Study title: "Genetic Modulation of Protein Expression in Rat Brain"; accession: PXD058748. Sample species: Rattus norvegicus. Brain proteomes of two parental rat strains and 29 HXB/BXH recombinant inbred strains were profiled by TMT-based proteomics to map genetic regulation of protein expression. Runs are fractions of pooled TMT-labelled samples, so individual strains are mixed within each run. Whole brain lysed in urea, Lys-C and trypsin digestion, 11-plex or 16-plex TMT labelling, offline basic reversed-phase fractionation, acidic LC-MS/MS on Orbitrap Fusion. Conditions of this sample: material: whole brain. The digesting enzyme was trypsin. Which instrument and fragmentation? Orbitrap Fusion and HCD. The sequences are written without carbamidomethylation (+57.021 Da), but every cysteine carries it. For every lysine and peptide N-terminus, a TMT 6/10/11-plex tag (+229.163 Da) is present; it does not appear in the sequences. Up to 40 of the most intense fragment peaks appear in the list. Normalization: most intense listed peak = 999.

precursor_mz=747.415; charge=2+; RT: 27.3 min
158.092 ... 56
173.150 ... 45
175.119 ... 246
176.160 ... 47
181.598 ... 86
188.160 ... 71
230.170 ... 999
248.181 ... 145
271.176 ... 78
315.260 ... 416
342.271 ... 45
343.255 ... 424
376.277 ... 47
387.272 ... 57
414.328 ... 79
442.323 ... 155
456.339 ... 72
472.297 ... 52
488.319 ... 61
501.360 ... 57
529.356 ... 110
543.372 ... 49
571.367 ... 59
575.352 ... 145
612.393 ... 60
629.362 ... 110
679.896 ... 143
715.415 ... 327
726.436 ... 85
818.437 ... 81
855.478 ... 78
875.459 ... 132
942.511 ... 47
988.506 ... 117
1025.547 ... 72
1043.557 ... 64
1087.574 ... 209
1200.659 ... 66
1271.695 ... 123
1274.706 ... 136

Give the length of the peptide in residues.
Number of residues: 11.

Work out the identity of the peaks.
- y1, 175.119
- y3, 387.272
- y4, 488.319
- y5, 575.352
- y7, 818.437
- b1, 343.255
- b2, 442.323
- b3, 529.356
- y1-17, 158.092
- y2-17, 271.176
- y10-64, 1087.574
- b4-64, 612.393
- b5-64, 726.436
- b6-64, 855.478
- b7-64, 942.511
- b7-18, 988.506
- b8-64, 1043.557
- a1, 315.260
- a2, 414.328
- a3, 501.360
- p-64(2+), 715.415
- whole tag, 230.170

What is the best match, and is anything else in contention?
IVSM(+15.99)NESTVLR
Est. probability: 0.99

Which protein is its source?
Phosphatidate cytidylyltransferase, mitochondrial (Tamm41, D3ZKT0), residues 140 to 150.

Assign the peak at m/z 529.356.
The peak at m/z 529.356 is assigned to b3, which represents the first 3 residues (IVS), charge 1+.

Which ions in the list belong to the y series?
y1, y3, y4, y5 and y7.